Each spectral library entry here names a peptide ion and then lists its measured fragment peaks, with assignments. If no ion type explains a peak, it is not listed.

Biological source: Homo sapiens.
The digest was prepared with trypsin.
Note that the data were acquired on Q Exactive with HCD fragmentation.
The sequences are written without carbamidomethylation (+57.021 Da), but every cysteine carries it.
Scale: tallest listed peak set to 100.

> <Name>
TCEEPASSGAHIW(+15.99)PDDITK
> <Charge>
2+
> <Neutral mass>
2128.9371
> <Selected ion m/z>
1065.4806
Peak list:
185.093 ... 5 "internal PD-28"
213.088 ... 8 "internal PD"
223.155 ... 8 "internal HI-28"
230.151 ... 11 "y2-18"
234.091 ... 17 "a2"
241.080 ... 8 "internal EE-18"
248.160 ... 39 "y2"
251.151 ... 9 "internal HI"
256.130 ... 11 "internal PAS"
259.092 ... 12 "internal EE"
262.086 ... 88 "b2"
266.125 ... 8 "internal GAH"
290.081 ... 20 "internal CE"
328.114 ... 52 "internal PDD"
361.246 ... 18 "y3"
373.118 ... 6 "b3-18"
379.206 ... 6 "internal GAHI"
391.129 ... 59 "b3"
419.123 ... 27 "internal CEE"
441.199 ... 14 "internal PDDI"
471.223 ... 12 "internal PASSGA"
476.274 ... 27 "y4"
520.172 ... 23 "b4"
530.190 ... 16 "internal W(+15.99)PDD"
542.246 ... 8 "internal PDDIT"
688.352 ... 100 "y6"
805.902 ... 17 "y15^2"
872.416 ... 21 "y7-18"
890.428 ... 58 "y7"
1003.511 ... 16 "y8"
1127.439 ... 29 "b11"
1140.580 ... 29 "y9"
1240.523 ... 13 "b12"
1268.611 ... 9 "y11"
1593.771 ... 11 "y15-17"
1610.764 ... 52 "y15"
//
ID confidence: fairly high

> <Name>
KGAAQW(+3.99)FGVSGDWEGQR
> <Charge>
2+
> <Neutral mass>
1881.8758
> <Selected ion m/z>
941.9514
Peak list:
186.088 ... 7 "internal GQ"
187.108 ... 7 "internal VS"
200.103 ... 17 "internal AQ"
239.151 ... 7 "b3-18"
240.136 ... 6 "b3-17"
257.161 ... 14 "b3"
300.204 ... 11 "a4"
302.115 ... 10 "internal DW"
311.171 ... 7 "b4-17"
328.163 ... 7 "internal GAAQ"
328.199 ... 18 "b4"
343.173 ... 6 "y3-17"
360.201 ... 38 "y3"
373.152 ... 7 "internal WEG"
438.246 ... 7 "b5-18"
439.231 ... 9 "b5-17"
456.256 ... 7 "b5"
489.245 ... 7 "y4"
658.300 ... 6 "y5-17"
675.323 ... 100 "y5"
793.402 ... 6 "b7"
847.373 ... 14 "y7"
934.401 ... 45 "y8"
1033.476 ... 15 "y9"
1090.495 ... 86 "y10"
1219.557 ... 7 "y11-18"
1237.562 ... 77 "y11"
1410.600 ... 31 "y12-17"
1427.644 ... 38 "y12"
1538.671 ... 10 "y13-17"
1555.688 ... 15 "y13"
1626.735 ... 16 "y14"
1754.793 ... 14 "y16"
//
ID confidence: fairly high

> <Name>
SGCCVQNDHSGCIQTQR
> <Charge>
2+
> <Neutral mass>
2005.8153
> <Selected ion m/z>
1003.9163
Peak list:
218.059 ... 4 "internal GC"
230.114 ... 5 "internal QT"
232.112 ... 16 "internal CV-28"
253.095 ... 4 "internal DH"
260.107 ... 6 "internal CV"
277.097 ... 7 "a3"
286.153 ... 4 "y2-17"
287.082 ... 9 "b3-18"
303.179 ... 11 "y2"
305.092 ... 49 "b3"
321.067 ... 9 "internal CC"
340.128 ... 4 "internal DHS"
387.200 ... 7 "y3-17"
388.166 ... 6 "internal CVQ"
404.225 ... 25 "y3"
420.137 ... 5 "internal CCV"
437.129 ... 6 "a4"
465.123 ... 23 "b4"
515.260 ... 5 "y4-17"
532.286 ... 24 "y4"
536.194 ... 10 "a5"
543.761 ... 6 "y9^2"
564.192 ... 11 "b5"
645.369 ... 15 "y5"
692.255 ... 7 "b6"
713.322 ... 9 "y12-18^2"
713.822 ... 12 "y12-18^2 iso1"
722.323 ... 5 "y12^2"
771.859 ... 6 "y13^2"
805.405 ... 12 "y6"
843.362 ... 6 "y14-17^2"
851.877 ... 4 "y14^2"
862.422 ... 53 "y7"
921.327 ... 5 "b8"
932.426 ... 8 "y8-17"
949.455 ... 92 "y8"
995.398 ... 13 "parent-17^2"
1030.390 ... 8 "a9"
1058.376 ... 9 "b9"
1068.497 ... 7 "y9-18"
1086.514 ... 100 "y9"
1145.414 ... 7 "b10"
1184.513 ... 6 "y10-17"
1201.540 ... 34 "y10"
1298.570 ... 13 "y11-17"
1315.586 ... 43 "y11"
1334.467 ... 4 "a12"
1362.476 ... 10 "b12"
1425.642 ... 13 "y12-18"
1426.623 ... 32 "y12-17"
1443.644 ... 40 "y12"
1542.709 ... 9 "y13"
1685.725 ... 4 "y14-17"
//
ID confidence: high